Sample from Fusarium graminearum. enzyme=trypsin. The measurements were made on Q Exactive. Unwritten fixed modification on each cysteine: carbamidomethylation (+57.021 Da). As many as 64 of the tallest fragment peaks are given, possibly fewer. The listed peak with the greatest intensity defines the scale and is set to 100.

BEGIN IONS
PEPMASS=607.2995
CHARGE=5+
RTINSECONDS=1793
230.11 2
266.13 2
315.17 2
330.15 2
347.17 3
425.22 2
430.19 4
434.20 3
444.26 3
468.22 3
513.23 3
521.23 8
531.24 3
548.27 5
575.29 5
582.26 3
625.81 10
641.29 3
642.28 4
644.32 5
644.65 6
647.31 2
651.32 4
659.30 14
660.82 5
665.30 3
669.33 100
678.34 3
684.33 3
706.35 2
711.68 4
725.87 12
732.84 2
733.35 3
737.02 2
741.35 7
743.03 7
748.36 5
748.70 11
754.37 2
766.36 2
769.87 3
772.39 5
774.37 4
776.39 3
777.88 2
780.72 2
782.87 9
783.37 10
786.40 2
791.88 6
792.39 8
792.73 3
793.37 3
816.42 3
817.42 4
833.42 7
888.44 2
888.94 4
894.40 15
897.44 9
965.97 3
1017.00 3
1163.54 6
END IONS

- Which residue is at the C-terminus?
  It is arginine (R).

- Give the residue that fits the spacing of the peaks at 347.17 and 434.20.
  The spacing comes out at 87.03. That corresponds to serine (S), residue mass 87.03.

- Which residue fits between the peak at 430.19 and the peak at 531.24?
  Subtraction gives 101.05, which matches the residue mass of threonine (T) (101.05).

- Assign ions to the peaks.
  347.17 → y3
434.20 → y4
521.23 → y5
894.40 → y8
575.29 → y10++
625.81 → y11++
669.33 → y12++
725.87 → y13++
776.39 → y14++
833.42 → y15++
897.44 → y16++
965.97 → y17++
644.32 → y17+++
711.68 → y19+++
754.37 → y20+++
315.17 → b3
430.19 → b4
531.24 → b5
266.13 → b5++
659.30 → b6
330.15 → b6++
772.39 → b7
741.35 → b13++
791.88 → b14++
888.44 → y16-H2O++
888.94 → y16-NH3++
513.23 → b5-H2O
641.29 → b6-H2O
642.28 → b6-NH3
732.84 → b13-NH3++
782.87 → b14-H2O++
230.11 → int. TQ
444.26 → int. STVR
468.22 → int. QTTH
644.65 → y17+++ isotope
733.35 → b13-NH3++ isotope
783.37 → b14-H2O++ isotope
792.39 → b14++ isotope

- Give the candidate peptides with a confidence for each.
  AKDDTQLQTTHQNTISTVRPFESSGDR [near certain, 99%]

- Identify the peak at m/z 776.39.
  The peak at m/z 776.39 is assigned to y14++, which represents the last 14 residues (TISTVRPFESSGDR), charge 2+.